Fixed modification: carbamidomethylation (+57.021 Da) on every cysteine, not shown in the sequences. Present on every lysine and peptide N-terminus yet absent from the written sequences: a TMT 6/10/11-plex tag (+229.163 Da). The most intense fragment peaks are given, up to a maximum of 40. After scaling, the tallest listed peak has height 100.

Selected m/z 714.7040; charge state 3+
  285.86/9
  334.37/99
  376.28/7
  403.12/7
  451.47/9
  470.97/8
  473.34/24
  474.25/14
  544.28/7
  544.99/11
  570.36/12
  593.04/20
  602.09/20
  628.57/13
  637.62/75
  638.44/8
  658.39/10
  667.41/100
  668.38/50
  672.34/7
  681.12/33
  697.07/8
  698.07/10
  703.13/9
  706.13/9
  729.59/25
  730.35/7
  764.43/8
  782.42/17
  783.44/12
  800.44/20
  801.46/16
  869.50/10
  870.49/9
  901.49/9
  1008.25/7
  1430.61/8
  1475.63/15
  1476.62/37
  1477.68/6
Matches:
  EVAEAATGEDASS(fo)PPPK: 0.90
Elemental formula: C86[13C]8H150N20[15N]2O34 | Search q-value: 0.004 | Protein's organism: Homo sapiens | Observed mass: 2141.090 Da
What each peak is:
  285.86/9 "y3^2"
  334.37/99 "y4^2"
  376.28/7 "y1"
  403.12/7 "n/a"
  451.47/9 "b7^2"
  470.97/8 "y7^2 or b8-H2O^2"
  473.34/24 "y2"
  474.25/14 "n/a"
  544.28/7 "b9^2"
  544.99/11 "n/a"
  570.36/12 "y3"
  593.04/20 "y9^2 or b10-H2O^2"
  602.09/20 "b10^2"
  628.57/13 "b11-H2O^2"
  637.62/75 "b11^2"
  638.44/8 "n/a"
  658.39/10 "b4"
  667.41/100 "y4"
  668.38/50 "y4+i"
  672.34/7 "n/a"
  681.12/33 "b12^2"
  697.07/8 "n/a"
  698.07/10 "n/a"
  703.13/9 "n/a"
  706.13/9 "n/a"
  729.59/25 "b13-H2O^2 or b5"
  730.35/7 "n/a"
  764.43/8 "y5-H2O"
  782.42/17 "y5"
  783.44/12 "n/a"
  800.44/20 "b6"
  801.46/16 "n/a"
  869.50/10 "y6"
  870.49/9 "n/a"
  901.49/9 "b7"
  1008.25/7 "n/a"
  1430.61/8 "n/a"
  1475.63/15 "b13"
  1476.62/37 "n/a"
  1477.68/6 "n/a"

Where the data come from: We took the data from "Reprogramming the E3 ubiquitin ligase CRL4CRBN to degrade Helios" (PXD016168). Species of origin: Homo sapiens. Conditions of this sample: run type: fraction series; strain: Jurkat; material: cells; health: T-cell acute lymphoblastic leukemia cell line; time: 4 hours; tmt channels: vehicle (DMSO) x3, ALV1 1 µM, ALV2 1 µM; fraction: 2. enzyme=trypsin. MS/MS on Orbitrap Fusion Lumos, fragmentation by CID. Fragment tolerance: 0.5 m/z.